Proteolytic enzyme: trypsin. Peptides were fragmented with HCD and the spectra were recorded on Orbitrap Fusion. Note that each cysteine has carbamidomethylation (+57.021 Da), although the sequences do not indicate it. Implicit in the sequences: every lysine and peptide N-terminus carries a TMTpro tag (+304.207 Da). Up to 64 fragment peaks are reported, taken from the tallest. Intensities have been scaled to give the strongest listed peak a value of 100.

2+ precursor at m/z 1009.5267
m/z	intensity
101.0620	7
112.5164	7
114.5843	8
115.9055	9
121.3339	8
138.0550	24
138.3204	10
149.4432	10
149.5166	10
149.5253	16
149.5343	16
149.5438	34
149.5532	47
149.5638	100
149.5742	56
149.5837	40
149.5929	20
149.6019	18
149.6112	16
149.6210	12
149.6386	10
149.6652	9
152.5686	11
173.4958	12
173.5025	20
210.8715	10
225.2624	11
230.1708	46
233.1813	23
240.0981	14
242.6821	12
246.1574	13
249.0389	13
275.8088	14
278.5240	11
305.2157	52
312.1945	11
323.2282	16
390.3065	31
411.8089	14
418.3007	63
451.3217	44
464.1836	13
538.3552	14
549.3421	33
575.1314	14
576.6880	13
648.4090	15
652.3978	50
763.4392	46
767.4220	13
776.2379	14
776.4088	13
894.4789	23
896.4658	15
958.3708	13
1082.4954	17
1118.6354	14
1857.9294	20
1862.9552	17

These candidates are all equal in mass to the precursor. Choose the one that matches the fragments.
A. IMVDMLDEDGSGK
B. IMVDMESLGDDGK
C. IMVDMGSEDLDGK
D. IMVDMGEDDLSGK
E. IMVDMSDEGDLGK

Result: A, IMVDMLDEDGSGK. Matched b and y ion counts: 9 for A, 6 for B, 6 for C, 6 for D and 6 for E.

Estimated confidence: 98%
Annotation:
305.2157  intact tag
390.3065  a1
418.3007  b1
451.3217  y1
549.3421  b2
648.4090  b3
652.3978  y4
763.4392  b4
767.4220  y5
894.4789  b5
896.4658  y6